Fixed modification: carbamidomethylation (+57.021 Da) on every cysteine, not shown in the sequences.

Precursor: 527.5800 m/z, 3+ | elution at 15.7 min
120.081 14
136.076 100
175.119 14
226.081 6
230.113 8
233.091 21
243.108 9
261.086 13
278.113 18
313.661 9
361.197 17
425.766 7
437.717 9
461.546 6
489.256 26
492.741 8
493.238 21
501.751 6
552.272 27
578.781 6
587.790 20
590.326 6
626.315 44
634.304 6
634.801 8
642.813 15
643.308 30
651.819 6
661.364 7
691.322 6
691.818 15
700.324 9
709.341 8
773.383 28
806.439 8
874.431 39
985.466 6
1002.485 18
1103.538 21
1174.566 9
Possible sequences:
* YNQ[+0.9840]ATQTFHQWR: moderate, 75%
* YN[+0.9840]QATQTFHQWR: very low, 15%
* YNQATQTFHQWR at M+1: very low, 5%
Protein's organism: Homo sapiens
Observed mass: 1579.718 Da
Fragment assignments under the best match:
ion	m/z
imm. F	120.081
imm. Y	136.076
y1	175.119
int TQ	230.113
b2-NH3	261.086
b2	278.113
y4++	313.661
y2	361.197
y6++	437.717
y3	489.256
y7-H2O++	492.741
y7-NH3++	493.238
y7++	501.751
y8++	552.272
y9-H2O++	578.781
y9++	587.790
y4	626.315
y10-H2O++	643.308
y11-H2O++	700.324
y5	773.383
y6	874.431
y7-NH3	985.466
y7	1002.485
y8	1103.538
y9	1174.566

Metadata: The sample analysed here came from Homo sapiens. The sample: run type: fraction series; strain: HEK293; material: cells; fraction: 19. The proteins underwent trypsin digestion. Dissociation method: HCD.